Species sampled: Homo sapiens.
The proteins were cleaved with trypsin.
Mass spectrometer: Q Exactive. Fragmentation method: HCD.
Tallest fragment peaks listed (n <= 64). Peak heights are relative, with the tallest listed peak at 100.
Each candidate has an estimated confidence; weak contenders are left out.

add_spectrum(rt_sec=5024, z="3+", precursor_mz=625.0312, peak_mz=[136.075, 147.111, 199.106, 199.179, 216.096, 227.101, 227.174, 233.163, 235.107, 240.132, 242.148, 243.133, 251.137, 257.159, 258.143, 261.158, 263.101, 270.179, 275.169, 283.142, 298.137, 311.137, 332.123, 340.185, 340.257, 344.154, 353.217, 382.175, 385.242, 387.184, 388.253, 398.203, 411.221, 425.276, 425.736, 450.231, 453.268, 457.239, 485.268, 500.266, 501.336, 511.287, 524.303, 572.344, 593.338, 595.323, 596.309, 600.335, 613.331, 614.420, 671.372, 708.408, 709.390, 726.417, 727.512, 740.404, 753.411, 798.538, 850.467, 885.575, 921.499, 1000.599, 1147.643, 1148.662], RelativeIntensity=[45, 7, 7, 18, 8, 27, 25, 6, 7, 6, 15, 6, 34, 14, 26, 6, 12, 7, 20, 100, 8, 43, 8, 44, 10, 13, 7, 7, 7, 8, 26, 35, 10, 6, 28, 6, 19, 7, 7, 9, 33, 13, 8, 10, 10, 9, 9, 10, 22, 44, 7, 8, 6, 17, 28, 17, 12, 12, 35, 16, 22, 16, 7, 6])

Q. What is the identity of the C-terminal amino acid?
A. The residue is lysine (K).

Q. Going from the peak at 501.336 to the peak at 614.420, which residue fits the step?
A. That is a gap of 113.084, so it matches leucine or isoleucine (L/I) (residue mass 113.084).

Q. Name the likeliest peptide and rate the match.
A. VGLSQQLFDSALLLLQK
Est. probability: 99%
Also possible: nothing close

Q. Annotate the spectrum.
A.
y1: 147.111
y2-H2O: 257.159
y2-NH3: 258.143
b3: 270.179
y2: 275.169
internal LLL: 340.257
internal SQQ: 344.154
internal SALL: 385.242
internal DSAL: 387.184
y3: 388.253
internal LSQQ: 457.239
b5: 485.268
y4: 501.336
b6-H2O: 595.323
b6-NH3: 596.309
b6: 613.331
y5: 614.420
b7-H2O: 708.408
b7-NH3: 709.390
b7: 726.417
y6: 727.512
y7: 798.538
y15-NH3++: 850.467
y8: 885.575
y9: 1000.599

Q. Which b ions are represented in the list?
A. b3, b5, b6 and b7.

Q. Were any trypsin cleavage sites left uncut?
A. None were missed.

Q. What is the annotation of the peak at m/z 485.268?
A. m/z 485.268: b5, the first 5 residues (VGLSQ), charge 1+.